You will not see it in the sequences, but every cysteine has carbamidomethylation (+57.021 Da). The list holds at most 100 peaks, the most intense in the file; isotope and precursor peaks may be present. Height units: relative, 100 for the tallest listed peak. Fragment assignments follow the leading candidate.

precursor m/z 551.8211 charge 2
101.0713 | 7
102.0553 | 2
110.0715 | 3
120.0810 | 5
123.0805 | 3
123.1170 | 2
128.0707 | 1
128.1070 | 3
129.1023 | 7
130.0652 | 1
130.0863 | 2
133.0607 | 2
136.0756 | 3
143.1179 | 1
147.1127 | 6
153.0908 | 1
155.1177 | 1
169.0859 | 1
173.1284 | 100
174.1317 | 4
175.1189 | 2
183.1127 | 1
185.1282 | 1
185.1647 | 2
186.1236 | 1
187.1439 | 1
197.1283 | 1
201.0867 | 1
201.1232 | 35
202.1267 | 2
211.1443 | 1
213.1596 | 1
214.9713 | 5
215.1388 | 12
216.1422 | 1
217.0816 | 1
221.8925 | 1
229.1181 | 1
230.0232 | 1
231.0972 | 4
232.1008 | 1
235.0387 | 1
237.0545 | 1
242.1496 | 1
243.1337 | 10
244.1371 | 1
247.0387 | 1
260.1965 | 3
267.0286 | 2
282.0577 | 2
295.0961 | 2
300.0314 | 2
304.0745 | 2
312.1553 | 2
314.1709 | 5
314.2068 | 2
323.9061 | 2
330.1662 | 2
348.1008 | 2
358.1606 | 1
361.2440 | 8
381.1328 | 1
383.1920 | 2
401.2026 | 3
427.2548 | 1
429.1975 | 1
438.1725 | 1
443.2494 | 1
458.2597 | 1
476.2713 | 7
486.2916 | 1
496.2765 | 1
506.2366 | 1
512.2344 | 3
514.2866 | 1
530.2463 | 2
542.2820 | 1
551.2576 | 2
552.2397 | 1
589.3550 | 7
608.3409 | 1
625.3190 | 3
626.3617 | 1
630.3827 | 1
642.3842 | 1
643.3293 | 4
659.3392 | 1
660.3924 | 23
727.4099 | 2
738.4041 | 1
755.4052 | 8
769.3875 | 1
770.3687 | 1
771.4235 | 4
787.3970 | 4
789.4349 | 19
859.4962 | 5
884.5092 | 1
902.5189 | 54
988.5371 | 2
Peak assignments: imm E = 102.0553; y1-H2O = 129.1023; y1-NH3 = 130.0863; y1 = 147.1127; a2 = 173.1284; a2 iso1 = 174.1317; b2-H2O = 183.1127; internal AL = 185.1282; internal VL-CO = 185.1647; internal TL-CO = 187.1439; internal TL-H2O = 197.1283; internal EA = 201.0867; b2 = 201.1232; b2 iso1 = 202.1267; internal VL = 213.1596; internal TL = 215.1388; internal TL iso1 = 216.1422; internal DT = 217.0816; internal LD = 229.1181; internal LE = 243.1337; internal LE iso1 = 244.1371; y2 = 260.1965; internal LDT-H2O = 312.1553; internal LEA = 314.1709; b3 = 314.2068; internal LDT = 330.1662; y3 = 361.2440; internal ALDT = 401.2026; internal LEAL = 427.2548; internal EALD = 429.1975; b4 = 443.2494; y4-H2O = 458.2597; y4 = 476.2713; a5 = 486.2916; b5-H2O = 496.2765; b5 = 514.2866; y5 = 589.3550; y6-H2O = 642.3842; y6 = 660.3924; y7-H2O = 771.4235; y7 = 789.4349; y8-H2O = 884.5092; y8 = 902.5189
Matches:
- TVLEALDTLK, 99%
Monoisotopic mass: 1101.6281 Da | Share of listed intensity explained: 75% | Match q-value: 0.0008 | Residues the ladder does not order: T1-V2

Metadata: Source organism: Nicotiana benthamiana. Recorded for this sample: material: leaf; extract: streptavidin-enriched biotinylated proteins; treatment: biotin labelling; method: Q Exactive HF, top7; pooled peak list. Proteolysis: trypsin. The software merged each recognised isotope cluster into one peak at charge 1.